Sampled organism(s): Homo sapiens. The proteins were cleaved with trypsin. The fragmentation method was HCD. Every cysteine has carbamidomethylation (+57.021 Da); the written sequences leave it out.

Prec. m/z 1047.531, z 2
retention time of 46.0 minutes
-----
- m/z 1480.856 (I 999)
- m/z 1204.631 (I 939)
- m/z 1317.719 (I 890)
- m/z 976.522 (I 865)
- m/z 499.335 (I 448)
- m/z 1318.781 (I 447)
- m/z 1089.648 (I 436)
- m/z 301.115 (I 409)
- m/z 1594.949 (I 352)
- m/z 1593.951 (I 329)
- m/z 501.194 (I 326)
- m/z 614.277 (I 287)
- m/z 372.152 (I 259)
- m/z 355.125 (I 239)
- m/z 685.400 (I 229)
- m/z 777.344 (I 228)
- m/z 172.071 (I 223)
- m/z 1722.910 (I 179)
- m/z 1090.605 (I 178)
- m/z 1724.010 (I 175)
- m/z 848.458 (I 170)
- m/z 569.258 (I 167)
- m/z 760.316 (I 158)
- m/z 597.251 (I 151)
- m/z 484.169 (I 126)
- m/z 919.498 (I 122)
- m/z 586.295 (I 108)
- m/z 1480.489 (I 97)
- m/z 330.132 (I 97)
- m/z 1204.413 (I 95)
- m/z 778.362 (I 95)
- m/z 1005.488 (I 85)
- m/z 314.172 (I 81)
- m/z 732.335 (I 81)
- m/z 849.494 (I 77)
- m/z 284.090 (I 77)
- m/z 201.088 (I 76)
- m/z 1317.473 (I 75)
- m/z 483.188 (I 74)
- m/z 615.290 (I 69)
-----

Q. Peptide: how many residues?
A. Number of residues: 19.

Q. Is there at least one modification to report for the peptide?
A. No, none to report.

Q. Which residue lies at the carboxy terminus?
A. Lysine, symbol K.

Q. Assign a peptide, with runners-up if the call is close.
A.
1) GNEAELYIDIGAYGEPRVK, 99%

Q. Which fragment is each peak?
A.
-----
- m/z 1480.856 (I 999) n/a
- m/z 1204.631 (I 939) y11+
- m/z 1317.719 (I 890) y12+
- m/z 976.522 (I 865) y9+
- m/z 499.335 (I 448) y4+
- m/z 1318.781 (I 447) n/a
- m/z 1089.648 (I 436) n/a
- m/z 301.115 (I 409) b3+
- m/z 1594.949 (I 352) n/a
- m/z 1593.951 (I 329) n/a
- m/z 501.194 (I 326) b5+
- m/z 614.277 (I 287) b6+
- m/z 372.152 (I 259) b4+
- m/z 355.125 (I 239) b4-NH3+
- m/z 685.400 (I 229) y6+
- m/z 777.344 (I 228) b7+
- m/z 172.071 (I 223) b2+
- m/z 1722.910 (I 179) y15+
- m/z 1090.605 (I 178) n/a
- m/z 1724.010 (I 175) n/a
- m/z 848.458 (I 170) y7+
- m/z 569.258 (I 167) n/a
- m/z 760.316 (I 158) b7-NH3+
- m/z 597.251 (I 151) b6-NH3+
- m/z 484.169 (I 126) b5-NH3+
- m/z 919.498 (I 122) y8+
- m/z 586.295 (I 108) n/a
- m/z 1480.489 (I 97) n/a
- m/z 330.132 (I 97) EAE internal
- m/z 1204.413 (I 95) n/a
- m/z 778.362 (I 95) n/a
- m/z 1005.488 (I 85) n/a
- m/z 314.172 (I 81) AEL internal
- m/z 732.335 (I 81) n/a
- m/z 849.494 (I 77) n/a
- m/z 284.090 (I 77) b3-NH3+
- m/z 201.088 (I 76) EA internal
- m/z 1317.473 (I 75) n/a
- m/z 483.188 (I 74) b5-H2O+
- m/z 615.290 (I 69) n/a
-----